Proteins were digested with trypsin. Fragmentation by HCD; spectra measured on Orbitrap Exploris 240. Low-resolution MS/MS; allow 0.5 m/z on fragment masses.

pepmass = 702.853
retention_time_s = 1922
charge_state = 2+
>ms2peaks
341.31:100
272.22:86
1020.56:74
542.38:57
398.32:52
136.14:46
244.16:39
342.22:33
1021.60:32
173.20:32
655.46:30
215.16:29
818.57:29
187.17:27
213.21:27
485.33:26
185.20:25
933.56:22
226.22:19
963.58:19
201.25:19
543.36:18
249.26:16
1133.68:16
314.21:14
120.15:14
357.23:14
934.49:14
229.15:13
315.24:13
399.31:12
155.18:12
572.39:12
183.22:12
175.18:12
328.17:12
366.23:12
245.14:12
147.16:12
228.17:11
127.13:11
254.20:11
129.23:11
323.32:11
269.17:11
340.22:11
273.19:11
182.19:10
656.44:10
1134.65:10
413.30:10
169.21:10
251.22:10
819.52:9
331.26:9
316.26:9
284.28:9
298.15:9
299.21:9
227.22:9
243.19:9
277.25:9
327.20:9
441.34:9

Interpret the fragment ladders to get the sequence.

With m/z 702.853 and charge 2+, the precursor has a neutral mass of 1403.691 Da.

The y series goes from the C-terminus, and its starting value is water plus a proton (19.018):
y1 147.16: +128.14 = K/Q
y3 341.31: +194.15 = perhaps G + H, or P + P (order unknown)
y4 398.32: +57.01 = G
y5 485.33: +87.01 = S
y6 542.38: +57.05 = G
y7 655.46: +113.08 = L/I
y8 818.57: +163.11 = Y
y9 933.56: +114.99 = D
y10 1020.56: +87.00 = S
y11 1133.68: +113.12 = L/I
Remaining mass between the last y ion and MH+: 271.02 = perhaps D + R (order unknown)

b ladder (N-terminus first), start = proton (1.007):
b2 173.20: +172.19 = perhaps A + T, or D + G (order unknown)
b3 272.22: +99.02 = V

Result: (172.19 Da)VLSDYLGSG(194.15 Da)(K/Q), incomplete where a mass is shown. Leu and Ile weigh the same, so both are written L.

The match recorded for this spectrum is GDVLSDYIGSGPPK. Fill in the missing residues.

Gap 172.19 -> GD (172.048)
Gap 194.15 -> PP (194.106)
The peptide's calculated mass is 1403.693 Da.

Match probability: 99%
Peaks accounted for: 129.23 = y1-18, 136.14 = immonium Y, 147.16 = y1, 155.18 = b2-18, 173.20 = b2, 226.22 = y2-18, 244.16 = y2 or a3, 254.20 = b3-18, 272.22 = b3, 323.32 = y3-18, 341.31 = y3, 357.23 = a4, 398.32 = y4, 399.31 = y4 iso1, 485.33 = y5, 542.38 = y6, 543.36 = y6 iso1, 655.46 = y7, 656.44 = y7 iso1, 818.57 = y8, 819.52 = y8 iso1, 933.56 = y9, 934.49 = y9 iso1, 1020.56 = y10, 1021.60 = y10 iso1, 1133.68 = y11, 1134.65 = y11 iso1